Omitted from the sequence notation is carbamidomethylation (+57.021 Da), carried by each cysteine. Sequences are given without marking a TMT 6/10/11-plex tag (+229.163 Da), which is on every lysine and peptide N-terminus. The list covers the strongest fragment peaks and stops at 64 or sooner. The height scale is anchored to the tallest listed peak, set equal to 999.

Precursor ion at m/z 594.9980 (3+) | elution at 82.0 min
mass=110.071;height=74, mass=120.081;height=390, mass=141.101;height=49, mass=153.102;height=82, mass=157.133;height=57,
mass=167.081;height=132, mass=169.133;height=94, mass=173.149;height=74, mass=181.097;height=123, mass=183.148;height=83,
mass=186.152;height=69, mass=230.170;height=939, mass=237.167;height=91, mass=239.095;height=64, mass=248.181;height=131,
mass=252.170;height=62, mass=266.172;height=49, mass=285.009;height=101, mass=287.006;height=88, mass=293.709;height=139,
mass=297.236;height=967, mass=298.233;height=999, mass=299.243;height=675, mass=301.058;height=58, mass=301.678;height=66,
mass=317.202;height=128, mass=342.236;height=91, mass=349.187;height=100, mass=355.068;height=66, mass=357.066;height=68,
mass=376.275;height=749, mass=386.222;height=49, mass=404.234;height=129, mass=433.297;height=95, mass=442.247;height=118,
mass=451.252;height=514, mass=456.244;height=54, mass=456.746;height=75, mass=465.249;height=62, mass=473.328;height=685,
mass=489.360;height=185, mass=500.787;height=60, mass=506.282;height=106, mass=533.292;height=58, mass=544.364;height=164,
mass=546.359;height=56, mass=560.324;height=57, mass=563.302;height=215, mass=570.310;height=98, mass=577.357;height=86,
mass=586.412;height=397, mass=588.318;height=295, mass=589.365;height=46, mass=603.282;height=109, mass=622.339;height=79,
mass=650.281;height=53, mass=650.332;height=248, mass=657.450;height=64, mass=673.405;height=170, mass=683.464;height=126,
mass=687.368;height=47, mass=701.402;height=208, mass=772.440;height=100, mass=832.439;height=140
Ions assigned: 376.275: y1 +K, 489.360: y2 +I, 586.412: y3 +P, 293.709: y3++, 683.464: y4 +P, 342.236: y4++, 506.282: y6++ +FT[+79.9663], 317.202: b1 +S, 404.234: b2 +S, 588.318: b4 +PS, 701.402: b5 +L, 772.440: b6 +A, 386.222: b2-H2O, 570.310: b4-H2O, 560.324: a4, 673.405: a5, 120.081: F immonium, 230.170: cleaved tag
Top hit: SSPSLAFT[+79.9663]PPIK
Probability: 0.99
Runners-up: none
Intensity explained: 37%
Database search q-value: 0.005
Protein: Nucleoporin NUP35 (NUP35, Q8NFH5)
Position in protein: 258-269
Termini: one end was not made by the enzyme
Residues the ladder does not order: P3-S4, F7-T8

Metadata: Sample organism: Homo sapiens. Recorded for this sample: strain: HuCCT1; material: biliary tract cancer cells; extract: IMAC phosphopeptide enrichment. The enzyme used for digestion was trypsin. Tandem mass spectra were obtained on Q Exactive.